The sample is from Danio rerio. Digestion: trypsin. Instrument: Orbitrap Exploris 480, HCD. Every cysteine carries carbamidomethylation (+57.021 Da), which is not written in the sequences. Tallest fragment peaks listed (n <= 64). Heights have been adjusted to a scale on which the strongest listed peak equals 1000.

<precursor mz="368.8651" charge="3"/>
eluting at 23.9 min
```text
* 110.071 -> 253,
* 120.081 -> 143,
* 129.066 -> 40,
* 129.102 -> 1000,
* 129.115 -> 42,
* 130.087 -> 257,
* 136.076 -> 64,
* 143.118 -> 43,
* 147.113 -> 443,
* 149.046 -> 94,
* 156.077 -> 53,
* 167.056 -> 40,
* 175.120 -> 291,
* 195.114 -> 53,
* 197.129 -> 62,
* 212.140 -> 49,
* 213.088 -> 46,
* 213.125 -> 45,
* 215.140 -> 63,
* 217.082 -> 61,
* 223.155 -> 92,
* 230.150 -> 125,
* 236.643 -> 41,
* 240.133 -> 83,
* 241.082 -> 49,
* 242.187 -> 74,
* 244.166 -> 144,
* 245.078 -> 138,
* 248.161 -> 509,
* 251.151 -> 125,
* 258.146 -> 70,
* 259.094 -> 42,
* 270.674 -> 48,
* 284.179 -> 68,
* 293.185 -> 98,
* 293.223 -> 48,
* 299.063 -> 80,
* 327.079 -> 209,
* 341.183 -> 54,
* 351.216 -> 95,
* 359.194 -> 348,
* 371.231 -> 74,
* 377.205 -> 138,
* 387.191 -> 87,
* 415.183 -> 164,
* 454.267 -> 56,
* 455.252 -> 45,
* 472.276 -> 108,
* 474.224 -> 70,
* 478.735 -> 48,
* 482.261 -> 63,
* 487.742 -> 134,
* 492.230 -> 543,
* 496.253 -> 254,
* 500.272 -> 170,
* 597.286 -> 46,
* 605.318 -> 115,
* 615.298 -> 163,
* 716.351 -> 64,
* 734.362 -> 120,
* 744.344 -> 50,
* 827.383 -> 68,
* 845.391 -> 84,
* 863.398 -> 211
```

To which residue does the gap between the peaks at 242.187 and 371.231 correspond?
The spacing of 129.044 matches glutamate (E), whose residue mass is 129.043.

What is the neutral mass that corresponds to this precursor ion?
Multiplying (m/z − 1.00728) by 3 gives a neutral mass of 1103.573 Da.

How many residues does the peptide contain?
The peptide is 9 residues long.

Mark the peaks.
147.113 -> y1; 248.161 -> y2; 377.205 -> y3; 492.230 -> y4; 605.318 -> y5; 734.362 -> y6; 863.398 -> y7; 496.253 -> y8++; 242.187 -> b2; 371.231 -> b3; 500.272 -> b4; 129.102 -> y1-H2O; 130.087 -> y1-NH3; 230.150 -> y2-H2O; 359.194 -> y3-H2O; 474.224 -> y4-H2O; 716.351 -> y6-H2O; 845.391 -> y7-H2O; 487.742 -> y8-NH3++; 482.261 -> b4-H2O; 472.276 -> a4; 217.082 -> internal DE-CO; 240.133 -> internal KE-H2O; 241.082 -> internal EE-H2O; 245.078 -> internal DE; 258.146 -> internal KE; 259.094 -> internal EE; 387.191 -> internal KEE

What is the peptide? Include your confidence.
IKEELDETK (confidence 0.99)